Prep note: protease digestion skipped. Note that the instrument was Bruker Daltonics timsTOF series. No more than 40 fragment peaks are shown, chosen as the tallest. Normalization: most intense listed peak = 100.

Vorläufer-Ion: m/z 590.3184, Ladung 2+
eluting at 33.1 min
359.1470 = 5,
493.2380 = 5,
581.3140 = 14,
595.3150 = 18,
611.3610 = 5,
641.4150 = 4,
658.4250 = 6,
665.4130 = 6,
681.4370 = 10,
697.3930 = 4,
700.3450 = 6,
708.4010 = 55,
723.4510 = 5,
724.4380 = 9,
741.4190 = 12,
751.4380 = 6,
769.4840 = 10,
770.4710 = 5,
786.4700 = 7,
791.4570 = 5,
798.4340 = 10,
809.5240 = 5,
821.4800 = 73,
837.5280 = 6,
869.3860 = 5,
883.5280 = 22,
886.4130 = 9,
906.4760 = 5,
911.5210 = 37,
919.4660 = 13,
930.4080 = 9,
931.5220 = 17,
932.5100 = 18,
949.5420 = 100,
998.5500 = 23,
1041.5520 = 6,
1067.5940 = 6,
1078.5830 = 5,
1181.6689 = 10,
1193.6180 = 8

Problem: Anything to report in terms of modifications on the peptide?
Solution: Nope.

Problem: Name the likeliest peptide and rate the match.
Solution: TEQLLRGLSY
ID confidence: near certain

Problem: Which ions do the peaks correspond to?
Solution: 595.3150 = y5+, 708.4010 = y6+, 821.4800 = y7+, 949.5420 = y8+, 1078.5830 = y9+, 359.1470 = b3+, 741.4190 = b6+, 798.4340 = b7+, 911.5210 = b8+, 998.5500 = b9+, 931.5220 = y8-H2O+, 932.5100 = y8-NH3+, 883.5280 = a8+, 581.3140 = precursor-H2O++